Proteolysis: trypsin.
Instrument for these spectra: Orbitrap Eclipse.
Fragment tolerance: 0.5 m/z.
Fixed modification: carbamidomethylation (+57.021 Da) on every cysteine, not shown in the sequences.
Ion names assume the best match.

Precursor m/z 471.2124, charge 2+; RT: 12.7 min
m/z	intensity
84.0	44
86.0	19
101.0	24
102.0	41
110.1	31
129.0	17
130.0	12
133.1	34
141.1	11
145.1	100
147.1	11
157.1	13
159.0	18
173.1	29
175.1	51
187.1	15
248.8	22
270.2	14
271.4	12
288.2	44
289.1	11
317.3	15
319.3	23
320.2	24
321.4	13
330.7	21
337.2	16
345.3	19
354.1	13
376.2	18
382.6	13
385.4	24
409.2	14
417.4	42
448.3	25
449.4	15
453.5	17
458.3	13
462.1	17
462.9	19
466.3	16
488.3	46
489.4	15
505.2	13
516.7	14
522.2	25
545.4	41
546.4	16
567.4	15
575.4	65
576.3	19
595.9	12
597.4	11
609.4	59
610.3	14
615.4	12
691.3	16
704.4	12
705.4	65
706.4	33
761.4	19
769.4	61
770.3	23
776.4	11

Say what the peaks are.
86.0: imm L/I, 145.1: a2, 157.1: y1-H2O, 173.1: b2, 175.1: y1, 385.4: y6^2+, 409.2: y3, 462.1: precursor-H2O^2+, 505.2: y4-NH3 or a5, 522.2: y4, 609.4: y5, 610.3: y5 isotope, 769.4: y6, 770.3: y6 isotope

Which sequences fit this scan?
1) TACSLM[+15.9949]SR: secure

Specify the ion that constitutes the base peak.
The ion at m/z 145.1 is a2, corresponding to the first 2 residues (TA), charge 1+, minus CO.

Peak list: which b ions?
b2.

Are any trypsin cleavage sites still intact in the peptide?
None present.